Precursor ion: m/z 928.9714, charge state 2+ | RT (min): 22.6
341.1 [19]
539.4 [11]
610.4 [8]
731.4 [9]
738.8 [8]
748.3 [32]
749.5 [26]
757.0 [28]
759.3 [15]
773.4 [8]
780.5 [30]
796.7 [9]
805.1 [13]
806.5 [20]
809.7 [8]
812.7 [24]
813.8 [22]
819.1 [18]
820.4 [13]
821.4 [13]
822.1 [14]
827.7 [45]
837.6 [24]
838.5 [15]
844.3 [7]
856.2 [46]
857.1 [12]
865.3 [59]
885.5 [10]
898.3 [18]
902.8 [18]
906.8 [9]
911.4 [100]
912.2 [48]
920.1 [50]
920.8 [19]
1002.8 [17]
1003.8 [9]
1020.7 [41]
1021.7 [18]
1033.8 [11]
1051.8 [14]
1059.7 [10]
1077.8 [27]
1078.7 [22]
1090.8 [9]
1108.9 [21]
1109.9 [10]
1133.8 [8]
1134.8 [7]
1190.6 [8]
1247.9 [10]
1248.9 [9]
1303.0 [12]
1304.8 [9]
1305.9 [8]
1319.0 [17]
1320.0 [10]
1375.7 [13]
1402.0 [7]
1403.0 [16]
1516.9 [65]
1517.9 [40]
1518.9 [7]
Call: SKEHANIGTIGH[+57.0215]VDHGK
Probability correct: 75%
Runners-up: SKEH[+57.0215]ANIGTIGHVDHGK - 10%
The doubt is over which residue is modified.
From protein: Elongation factor Tu (tuf, A6QEK0)
Position in protein: 9-25
Annotated peaks (top candidate):
341.1 [19] <?>
539.4 [11] <y10^2>
610.4 [8] <?>
731.4 [9] <y6-H2O>
738.8 [8] <?>
748.3 [32] <?>
749.5 [26] <y6>
757.0 [28] <y14^2>
759.3 [15] <?>
773.4 [8] <?>
780.5 [30] <b7>
796.7 [9] <?>
805.1 [13] <?>
806.5 [20] <y7>
809.7 [8] <?>
812.7 [24] <y15-H2O^2>
813.8 [22] <?>
819.1 [18] <?>
820.4 [13] <b8-NH3>
821.4 [13] <y15^2>
822.1 [14] <?>
827.7 [45] <b15^2>
837.6 [24] <b8>
838.5 [15] <b8 13C>
844.3 [7] <?>
856.2 [46] <b16^2>
857.1 [12] <?>
865.3 [59] <?>
885.5 [10] <y16^2>
898.3 [18] <?>
902.8 [18] <?>
906.8 [9] <?>
911.4 [100] <?>
912.2 [48] <?>
920.1 [50] <precursor-H2O^2>
920.8 [19] <?>
1002.8 [17] <?>
1003.8 [9] <?>
1020.7 [41] <y9>
1021.7 [18] <y9 13C>
1033.8 [11] <?>
1051.8 [14] <b10>
1059.7 [10] <y10-H2O>
1077.8 [27] <y10>
1078.7 [22] <y10 13C>
1090.8 [9] <b11-H2O>
1108.9 [21] <?>
1109.9 [10] <?>
1133.8 [8] <?>
1134.8 [7] <?>
1190.6 [8] <y11>
1247.9 [10] <?>
1248.9 [9] <?>
1303.0 [12] <?>
1304.8 [9] <y12>
1305.9 [8] <y12 13C>
1319.0 [17] <?>
1320.0 [10] <?>
1375.7 [13] <y13>
1402.0 [7] <b13>
1403.0 [16] <?>
1516.9 [65] <b14>
1517.9 [40] <b14 13C>
1518.9 [7] <?>

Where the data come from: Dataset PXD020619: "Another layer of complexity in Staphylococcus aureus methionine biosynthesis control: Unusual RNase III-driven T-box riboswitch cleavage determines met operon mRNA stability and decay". The sample derives from Staphylococcus aureus subsp. aureus str. Newman. Digestion enzyme: trypsin. For these spectra the fragmentation method was CID. Expect fragment mass errors of up to 0.5 m/z.